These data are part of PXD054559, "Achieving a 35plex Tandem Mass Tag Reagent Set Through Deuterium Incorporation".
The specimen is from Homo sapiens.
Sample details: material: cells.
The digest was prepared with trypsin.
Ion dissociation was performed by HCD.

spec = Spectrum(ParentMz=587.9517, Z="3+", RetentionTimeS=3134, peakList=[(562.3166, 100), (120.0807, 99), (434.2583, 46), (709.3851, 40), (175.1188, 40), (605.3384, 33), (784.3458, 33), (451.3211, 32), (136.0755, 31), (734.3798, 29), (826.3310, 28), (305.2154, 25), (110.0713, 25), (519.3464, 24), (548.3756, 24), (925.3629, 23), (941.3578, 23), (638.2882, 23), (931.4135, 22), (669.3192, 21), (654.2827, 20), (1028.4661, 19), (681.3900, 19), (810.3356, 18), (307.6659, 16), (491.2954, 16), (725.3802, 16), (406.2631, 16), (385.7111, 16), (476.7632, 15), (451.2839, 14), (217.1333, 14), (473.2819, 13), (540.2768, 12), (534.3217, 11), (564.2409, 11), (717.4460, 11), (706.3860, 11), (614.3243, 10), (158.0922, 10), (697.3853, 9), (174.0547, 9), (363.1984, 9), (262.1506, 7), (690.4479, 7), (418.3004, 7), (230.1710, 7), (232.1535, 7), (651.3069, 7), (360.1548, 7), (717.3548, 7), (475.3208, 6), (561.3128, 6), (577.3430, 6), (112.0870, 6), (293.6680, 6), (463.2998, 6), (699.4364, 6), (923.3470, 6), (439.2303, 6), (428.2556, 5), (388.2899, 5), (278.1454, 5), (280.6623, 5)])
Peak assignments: immonium R-NH3 (112.0870), immonium F (120.0807), immonium Y (136.0755), y1-NH3 (158.0922), y1 (175.1188), intact tag (305.2154), internal PFD (360.1548), y3 (439.2303), a1 (463.2998), b1 (491.2954), y4 (540.2768), a2 (577.3430), b2 (605.3384), y5-H2O (651.3069), y5 (669.3192), a3 (706.3860), b3-NH3 (717.3548), b3 (734.3798), y6 (784.3458), y7 (931.4135), y8 (1028.4661)
First choice: (+304.21)-WNEPFDETYTR, probability 99%
Calculated mass: 1760.8331 Da | Precursor mass error: +0.1 ppm | Share of listed intensity explained: 38% | Cleavages seen: 9 of 10 | Source protein: Serpin B9 (SERPINB9, P50453) | Position in protein: 171-181 | Taxon: Homo sapiens | Order not shown by the fragments: Y9-T10